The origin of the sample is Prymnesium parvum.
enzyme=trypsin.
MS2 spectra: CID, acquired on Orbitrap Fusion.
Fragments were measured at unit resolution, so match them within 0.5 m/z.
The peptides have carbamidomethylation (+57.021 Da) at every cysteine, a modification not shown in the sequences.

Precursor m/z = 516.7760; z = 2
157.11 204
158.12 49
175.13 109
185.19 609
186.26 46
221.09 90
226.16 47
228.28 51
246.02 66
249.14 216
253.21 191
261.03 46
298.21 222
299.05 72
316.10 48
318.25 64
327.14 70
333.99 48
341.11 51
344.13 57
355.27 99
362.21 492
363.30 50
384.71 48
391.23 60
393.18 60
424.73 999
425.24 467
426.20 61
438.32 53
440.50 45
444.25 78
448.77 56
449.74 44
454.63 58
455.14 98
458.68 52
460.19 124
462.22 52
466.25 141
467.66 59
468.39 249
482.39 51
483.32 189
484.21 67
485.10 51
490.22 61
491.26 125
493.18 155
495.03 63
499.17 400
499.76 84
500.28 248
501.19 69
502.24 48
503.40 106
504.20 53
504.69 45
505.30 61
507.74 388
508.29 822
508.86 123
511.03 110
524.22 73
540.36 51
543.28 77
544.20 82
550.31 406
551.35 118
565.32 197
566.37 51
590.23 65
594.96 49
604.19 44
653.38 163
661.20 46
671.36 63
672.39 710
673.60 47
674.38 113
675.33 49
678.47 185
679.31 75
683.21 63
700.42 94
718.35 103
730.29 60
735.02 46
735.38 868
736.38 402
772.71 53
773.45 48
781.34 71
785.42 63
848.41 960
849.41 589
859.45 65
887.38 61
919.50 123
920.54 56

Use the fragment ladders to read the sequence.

Precursor: m/z 516.7760; charge: 2+; neutral mass: 1031.537 Da.

y series, read from the C-terminus, beginning at water plus a proton (19.018):
y(n) 362.21: +343.19 = a stretch of undetermined residues
y(n) 493.18: +130.97 = M
y(n) 550.31: +57.13 = G
y(n) 678.47: +128.16 = K/Q
y(n) 735.38: +56.91 = G
y(n) 848.41: +113.03 = L/I
y(n) 919.50: +71.09 = A
From the last y ion to the intact peptide (MH+): 113.04 = L/I

b ladder as read from the N-terminus, with a proton (1.007) as the base:
b2 185.19: +184.18 = possibly A + L/I, or P + S (order not shown)
b3 298.21: +113.02 = L/I
b4 355.27: +57.06 = G
b5 483.32: +128.05 = K/Q
b6 540.36: +57.04 = G
b7 671.36: +131.00 = M
Gap from the last b ion to MH+ - H2O: 343.17 = a stretch of undetermined residues

Putting the steps together: LALG(K/Q)GM[343.19]. This is not a full sequence. Read L as L or I.

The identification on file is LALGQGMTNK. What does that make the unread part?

343.19 Da is TNK, whose residues add up to 343.186.
Total: 1031.543 Da calculated, 1031.537 Da from the precursor.

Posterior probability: 99%
Peaks accounted for:
m/z 424.73: y8^2+
m/z 848.41: y8
m/z 735.38: y7
m/z 185.19: b2
m/z 849.41: y8 isotope
m/z 362.21: y3
m/z 550.31: y5
m/z 736.38: y7 isotope
m/z 507.74: parent-H2O^2+
m/z 298.21: b3
m/z 157.11: a2
m/z 483.32: b5
m/z 678.47: y6
m/z 653.38: b7-H2O
m/z 493.18: y4
m/z 466.25: b5-NH3
m/z 460.19: y9^2+
m/z 919.50: y9
m/z 551.35: y5 isotope
m/z 718.35: y7-NH3
m/z 355.27: b4
m/z 679.31: y6 isotope
m/z 484.21: b5 isotope
m/z 671.36: b7
m/z 920.54: y9 isotope
m/z 540.36: b6
m/z 363.30: y3 isotope